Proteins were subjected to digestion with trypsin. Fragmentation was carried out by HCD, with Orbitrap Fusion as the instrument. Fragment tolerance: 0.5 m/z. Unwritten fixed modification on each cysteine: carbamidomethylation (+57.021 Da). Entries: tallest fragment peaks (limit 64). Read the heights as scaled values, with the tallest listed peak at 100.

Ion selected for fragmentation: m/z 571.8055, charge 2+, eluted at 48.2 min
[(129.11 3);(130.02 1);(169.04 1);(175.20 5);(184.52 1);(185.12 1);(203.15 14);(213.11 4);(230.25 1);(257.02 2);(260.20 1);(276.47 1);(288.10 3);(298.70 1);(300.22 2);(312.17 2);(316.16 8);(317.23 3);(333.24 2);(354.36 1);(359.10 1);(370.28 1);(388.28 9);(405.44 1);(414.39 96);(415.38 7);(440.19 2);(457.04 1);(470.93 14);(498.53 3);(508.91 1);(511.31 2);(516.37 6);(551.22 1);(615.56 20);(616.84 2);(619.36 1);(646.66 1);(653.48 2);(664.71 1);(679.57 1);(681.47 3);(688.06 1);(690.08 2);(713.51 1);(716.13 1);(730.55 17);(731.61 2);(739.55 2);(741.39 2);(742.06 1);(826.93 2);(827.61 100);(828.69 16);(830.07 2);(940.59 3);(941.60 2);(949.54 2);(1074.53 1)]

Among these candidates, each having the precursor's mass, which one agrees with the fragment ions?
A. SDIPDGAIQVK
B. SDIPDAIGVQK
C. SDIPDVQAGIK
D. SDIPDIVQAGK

It is C, SDIPDVQAGIK. b and y ions matched to peaks: 8 for A, 8 for B, 12 for C and 8 for D.

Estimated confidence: 0.99
Ions assigned: y1-H2O 129.11; a2 175.20; b2 203.15; a3 288.10; b3 316.16; y3 317.23; y4 388.28; y8++ 414.39; y9++ 470.93; y5 516.37; y6 615.56; y7 730.55; y7 M+1 731.61; y8 827.61; y8 M+1 828.69; y9 940.59; y9 M+1 941.60